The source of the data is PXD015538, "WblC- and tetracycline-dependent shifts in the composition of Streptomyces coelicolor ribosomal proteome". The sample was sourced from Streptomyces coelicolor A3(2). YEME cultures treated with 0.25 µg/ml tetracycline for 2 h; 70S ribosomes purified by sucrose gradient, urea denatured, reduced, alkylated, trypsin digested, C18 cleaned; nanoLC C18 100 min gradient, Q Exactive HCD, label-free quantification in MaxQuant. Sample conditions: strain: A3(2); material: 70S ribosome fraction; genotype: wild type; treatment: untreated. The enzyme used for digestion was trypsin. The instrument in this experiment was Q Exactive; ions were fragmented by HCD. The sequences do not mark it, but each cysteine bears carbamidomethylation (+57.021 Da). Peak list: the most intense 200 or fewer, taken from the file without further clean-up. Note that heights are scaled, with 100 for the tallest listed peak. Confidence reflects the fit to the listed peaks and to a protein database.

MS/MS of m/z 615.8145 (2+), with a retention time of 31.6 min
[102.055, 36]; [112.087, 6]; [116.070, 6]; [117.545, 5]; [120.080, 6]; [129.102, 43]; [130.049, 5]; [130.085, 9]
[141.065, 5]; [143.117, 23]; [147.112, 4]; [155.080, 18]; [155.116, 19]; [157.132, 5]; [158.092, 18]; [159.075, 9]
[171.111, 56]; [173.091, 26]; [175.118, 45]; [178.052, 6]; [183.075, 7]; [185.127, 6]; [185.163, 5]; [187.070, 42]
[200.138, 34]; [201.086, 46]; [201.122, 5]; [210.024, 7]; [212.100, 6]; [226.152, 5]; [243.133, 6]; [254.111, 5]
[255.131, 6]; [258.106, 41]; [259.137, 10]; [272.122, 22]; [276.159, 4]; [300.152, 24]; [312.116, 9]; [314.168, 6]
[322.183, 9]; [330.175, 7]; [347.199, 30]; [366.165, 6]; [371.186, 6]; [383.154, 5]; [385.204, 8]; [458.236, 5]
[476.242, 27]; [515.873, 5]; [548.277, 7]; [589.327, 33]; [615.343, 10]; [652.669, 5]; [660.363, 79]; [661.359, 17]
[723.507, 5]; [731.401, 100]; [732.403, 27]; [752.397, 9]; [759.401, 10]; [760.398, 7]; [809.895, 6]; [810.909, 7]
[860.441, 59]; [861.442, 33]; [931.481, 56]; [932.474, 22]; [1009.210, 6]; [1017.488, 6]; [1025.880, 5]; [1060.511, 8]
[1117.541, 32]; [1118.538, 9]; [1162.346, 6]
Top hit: LGEAEAALEATR [almost certain]
Mods: none
Formula: C51H87N15O20
Theoretical neutral mass: 1229.6252 Da
Matched intensity: 74%
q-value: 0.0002
From protein: RNA-binding protein (SCO2137, Q9X7Z6)
Organism: Streptomyces coelicolor
Observed mass: 1229.614 Da
Residues whose order the peaks leave open: A10-T11
Peaks accounted for:
- y1 +R, 175.118
- y3 +AT, 347.199
- y4 +E, 476.242
- y5 +L, 589.327
- y6 +A, 660.363
- y7 +A, 731.401
- y8 +E, 860.441
- y9 +A, 931.481
- y10 +E, 1060.511
- y11 +G, 1117.541
- b2 +LG, 171.111
- b3 +E, 300.152
- b4 +A, 371.186
- y1-NH3, 158.092
- y2-NH3, 259.137
- y3-NH3, 330.175
- y4-H2O, 458.236
- a2, 143.117
- internal AT-H2O, 155.080
- internal AL-CO, 157.132
- internal GE-CO, 159.075
- internal AT, 173.091
- internal EA-H2O, 183.075
- internal AL, 185.127
- internal GE, 187.070
- internal EA, 201.086
- internal LE, 243.133
- internal AEA-H2O, 254.111
- internal GEA, 258.106
- internal AEA, 272.122
- internal ALE, 314.168
- internal EAAL, 385.204
- imm E, 102.055
- imm R-NH3, 112.087
- y7 13C, 732.403
- y8 13C, 861.442
- y11 13C, 1118.538